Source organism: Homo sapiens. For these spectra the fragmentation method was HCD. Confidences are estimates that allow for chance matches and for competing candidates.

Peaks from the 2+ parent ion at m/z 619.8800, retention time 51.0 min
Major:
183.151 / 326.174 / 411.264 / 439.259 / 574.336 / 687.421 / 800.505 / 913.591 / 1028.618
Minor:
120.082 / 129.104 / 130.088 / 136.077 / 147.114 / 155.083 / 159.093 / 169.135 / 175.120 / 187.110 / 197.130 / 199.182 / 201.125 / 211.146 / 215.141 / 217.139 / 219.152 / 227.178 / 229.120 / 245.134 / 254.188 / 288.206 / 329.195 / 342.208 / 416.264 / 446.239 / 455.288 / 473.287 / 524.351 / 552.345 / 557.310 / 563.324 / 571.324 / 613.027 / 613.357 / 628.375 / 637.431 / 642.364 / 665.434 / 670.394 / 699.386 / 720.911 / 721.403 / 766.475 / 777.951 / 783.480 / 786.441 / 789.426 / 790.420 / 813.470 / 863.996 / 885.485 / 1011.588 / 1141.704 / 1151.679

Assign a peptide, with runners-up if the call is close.
PLDILITGQIR
Confidence in the match: 99%

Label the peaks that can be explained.
y1 175.12, y2 288.21, y3 416.26, y4 473.29, y5 574.34, y6 687.42, y7 800.51, y8 913.59, y9 1028.62, y10 1141.70, b2 211.15, b3 326.17, b4 439.26, b5 552.35, b6 665.43, b7 766.48, y5-NH3 557.31, y6-NH3 670.39, y7-NH3 783.48, y9-NH3 1011.59, a2 183.15, a4 411.26, a5 524.35, a6 637.43, int. IT-H2O 197.13, int. IL-CO 199.18, int. LD-CO 201.13, int. IT 215.14, int. IL 227.18, int. LD 229.12, int. LDI 342.21, int. LDIL 455.29

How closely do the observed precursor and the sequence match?
Calculation gives m/z 619.8770, hence an error of +4.9 ppm.

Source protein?
Leukocyte immunoglobulin-like receptor subfamily A member 3 (LILRA3, Q8N6C8), residues 313 to 323; it is shared, with other genes numbering 1.

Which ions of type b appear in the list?
b2, b3, b4, b5, b6 and b7.

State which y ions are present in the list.
y1, y2, y3, y4, y5, y6, y7, y8, y9 and y10.